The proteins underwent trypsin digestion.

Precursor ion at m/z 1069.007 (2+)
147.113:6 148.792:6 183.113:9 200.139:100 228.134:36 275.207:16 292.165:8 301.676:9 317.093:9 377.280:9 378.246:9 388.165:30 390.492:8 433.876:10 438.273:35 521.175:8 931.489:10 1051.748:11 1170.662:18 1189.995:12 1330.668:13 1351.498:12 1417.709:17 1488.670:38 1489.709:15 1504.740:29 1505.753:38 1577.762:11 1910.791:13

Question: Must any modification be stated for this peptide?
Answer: Affirmative: carbamidomethylation on C3 and carbamidomethylation on C9.

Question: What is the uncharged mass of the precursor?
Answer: Subtract 1.00728 from the m/z and multiply the result by 2: 2135.999 Da.

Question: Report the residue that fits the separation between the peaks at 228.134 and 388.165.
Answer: The interval measures 160.031 and matches cysteine (C) with carbamidomethylation, residue mass 160.031.

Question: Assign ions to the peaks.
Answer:
a2 200.139
y13+i 1505.753
b2 228.134
y3 438.273
b3 388.165
y13 1504.740
y10 1170.662
y12 1417.709
y2 275.207
y11 1330.668
YK internal 292.165
y1 147.113

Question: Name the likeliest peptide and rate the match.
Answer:
  NIC(cam)SSASSC(cam)FSGSQLIYKK | 0.99